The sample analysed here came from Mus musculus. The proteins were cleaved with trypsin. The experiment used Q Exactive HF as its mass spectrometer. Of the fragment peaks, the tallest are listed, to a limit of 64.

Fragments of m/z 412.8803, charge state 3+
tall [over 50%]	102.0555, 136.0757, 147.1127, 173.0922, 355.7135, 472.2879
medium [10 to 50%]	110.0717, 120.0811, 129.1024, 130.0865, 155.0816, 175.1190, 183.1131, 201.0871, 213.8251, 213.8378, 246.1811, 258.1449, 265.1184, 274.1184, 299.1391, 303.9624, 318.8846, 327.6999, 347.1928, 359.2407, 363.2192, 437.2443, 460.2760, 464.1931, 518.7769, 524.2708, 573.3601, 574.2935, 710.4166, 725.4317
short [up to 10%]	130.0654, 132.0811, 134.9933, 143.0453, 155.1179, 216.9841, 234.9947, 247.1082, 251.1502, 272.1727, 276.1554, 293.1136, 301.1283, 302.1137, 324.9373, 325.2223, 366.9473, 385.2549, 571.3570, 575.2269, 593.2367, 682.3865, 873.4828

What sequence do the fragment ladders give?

The precursor at m/z 412.8803, charge 3+, has a neutral mass of 1235.619 Da.

In the y series, reading runs from the C-terminus and begins at water plus a proton (19.018):
y1 147.1127: +128.0949 = K
y2 276.1554: +129.0427 = E
y3 347.1928: +71.0374 = A
y4 460.2760: +113.0832 = L/I
y5 573.3601: +113.0841 = L/I
y6 710.4166: +137.0565 = H
y7 873.4828: +163.0662 = Y
MH+ minus the last y ion: 363.14 = an unread stretch

Partial sequence: [gap 363.14]YHLLAEK. L is written for L/I.

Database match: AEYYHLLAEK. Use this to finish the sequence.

363.14 Da is AEY, whose residues add up to 363.143.
The peptide's calculated mass is 1235.619 Da.

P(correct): 99%
Peaks accounted for:
102.0555 imm(E)
110.0717 imm(H)
129.1024 y1-18
130.0865 y1-17
136.0757 imm(Y)
147.1127 y1
173.0922 a2
201.0871 b2
251.1502 internal-HL
258.1449 y2-18
265.1184 internal-EY-28
276.1554 y2
293.1136 internal-EY
301.1283 internal-YH
347.1928 y3
355.7135 y6^2+
437.2443 y7^2+
460.2760 y4
464.1931 internal-YYH
518.7769 y8^2+
573.3601 y5
574.2935 y9-18^2+
593.2367 internal-EYYH
710.4166 y6
873.4828 y7